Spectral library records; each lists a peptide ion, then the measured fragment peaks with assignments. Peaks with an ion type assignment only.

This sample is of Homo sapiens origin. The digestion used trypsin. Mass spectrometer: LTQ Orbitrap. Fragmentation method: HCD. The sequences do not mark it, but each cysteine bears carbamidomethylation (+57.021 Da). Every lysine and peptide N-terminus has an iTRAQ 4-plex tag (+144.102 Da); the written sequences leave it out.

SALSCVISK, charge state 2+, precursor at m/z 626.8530
145.109	774	cleaved tag
204.146	196	a_1
232.141	445	b_1
275.184	84	a_2
291.214	968	y_1
303.178	496	b_2
378.248	109	y_2
485.284	999	b_4-H2O
503.294	119	b_4
617.855	373	precursor-H2O^2+
732.416	73	y_5-H2O
750.426	266	y_5
ID confidence: strong, 90%

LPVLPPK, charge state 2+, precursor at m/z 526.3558
169.134	74	PV-CO internal
197.129	44	PV internal
230.199	26	a_1
258.195	51	b_1
274.190	20	y_1-NH3
291.216	599	y_1
370.258	27	y_2-H2O
388.269	296	y_2
407.265	17	PVLP internal
426.321	26	a_3
454.316	129	b_3
467.311	56	y_3-H2O
485.322	999	y_3
567.401	34	b_4
598.406	122	y_4
794.527	134	y_6
ID confidence: very strong, 99%

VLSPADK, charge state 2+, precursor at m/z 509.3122
145.109	281	cleaved tag
169.097	11	PA internal
216.182	59	a_1
244.177	84	b_1
274.188	32	y_1-NH3
284.124	15	PAD internal
291.215	999	y_1
357.261	34	b_2
388.234	11	y_2-H2O
389.215	13	y_2-NH3
406.242	139	y_2
416.299	49	a_3
426.283	289	b_3-H2O
444.294	101	b_3
477.279	83	y_3
500.307	45	precursor-H2O^2+
556.322	27	y_4-H2O
574.332	723	y_4
612.384	17	b_5
643.353	31	y_5-H2O
661.364	379	y_5
727.411	147	b_6
756.438	24	y_6-H2O
774.448	267	y_6
ID confidence: very strong, 99%

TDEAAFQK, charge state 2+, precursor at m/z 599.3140
120.081	122	imm(F)
145.109	226	cleaved tag
217.081	47	DE-CO internal
218.162	196	a_1
245.077	47	DE internal
246.157	121	b_1
274.188	41	y_1-NH3
291.215	826	y_1
343.174	59	b_2-H2O
361.184	999	b_2
401.263	290	y_2-H2O
402.246	657	y_2-NH3
419.274	185	y_2
462.231	121	a_3
490.226	522	b_3
561.264	363	b_4
566.342	530	y_3
590.315	156	precursor-H2O^2+
590.814	163	precursor-H2O^2+ isotope
632.300	425	b_5
637.379	500	y_4
708.416	415	y_5
751.374	46	a_6
779.370	96	b_6
819.446	78	y_6-H2O
837.458	167	y_6
907.431	40	b_7
952.486	91	y_7
ID confidence: strong, 90%

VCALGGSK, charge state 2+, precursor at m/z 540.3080
244.181	72	b_1
291.216	335	y_1
378.249	164	y_2
404.211	162	b_2
435.271	223	y_3
447.254	39	a_3
474.282	43	y_4-H2O
475.247	313	b_3
492.292	999	y_4
531.307	72	precursor-H2O^2+
560.338	51	a_4
588.332	122	b_4
605.376	334	y_5
645.352	57	b_5
676.413	253	y_6
836.443	246	y_7
ID confidence: very strong, 99%